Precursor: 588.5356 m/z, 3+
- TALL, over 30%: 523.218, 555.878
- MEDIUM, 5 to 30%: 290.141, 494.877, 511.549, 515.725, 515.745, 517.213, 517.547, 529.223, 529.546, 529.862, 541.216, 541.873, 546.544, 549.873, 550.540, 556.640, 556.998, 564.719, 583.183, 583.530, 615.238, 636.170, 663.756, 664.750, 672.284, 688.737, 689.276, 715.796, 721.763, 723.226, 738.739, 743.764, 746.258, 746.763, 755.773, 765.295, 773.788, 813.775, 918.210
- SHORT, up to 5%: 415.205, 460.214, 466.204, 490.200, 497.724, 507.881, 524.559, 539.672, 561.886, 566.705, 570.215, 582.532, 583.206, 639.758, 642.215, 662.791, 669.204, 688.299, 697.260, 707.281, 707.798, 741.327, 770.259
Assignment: HSDT[+79.9663]DS[+79.9663]DRREDDR - 0.70; or HS[+79.9663]DTDS[+79.9663]DRREDDR - 0.25
From protein: Translocation protein SEC62 (SEC62, Q99442); Protein's organism: Homo sapiens; Measured neutral mass: 1762.585 Da
Peak annotations (first sequence):
mz,ion
290.141,y2
415.205,y6-NH3²⁺
515.745,y8-H3PO4²⁺
555.878,prec-H3PO4³⁺
564.719,y8²⁺
566.705,b9-H3PO4²⁺
582.532,prec-H2O³⁺
636.170,b5
663.756,y10-H3PO4²⁺
688.737,b11-H3PO4²⁺
746.258,b12-H3PO4²⁺
746.763,b12-H3PO4²⁺ 13C
770.259,y11²⁺
813.775,y12²⁺

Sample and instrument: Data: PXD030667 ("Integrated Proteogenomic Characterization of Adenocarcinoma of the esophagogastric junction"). Species of origin: Homo sapiens. The protease here was trypsin. For these measurements the instrument was autoflex.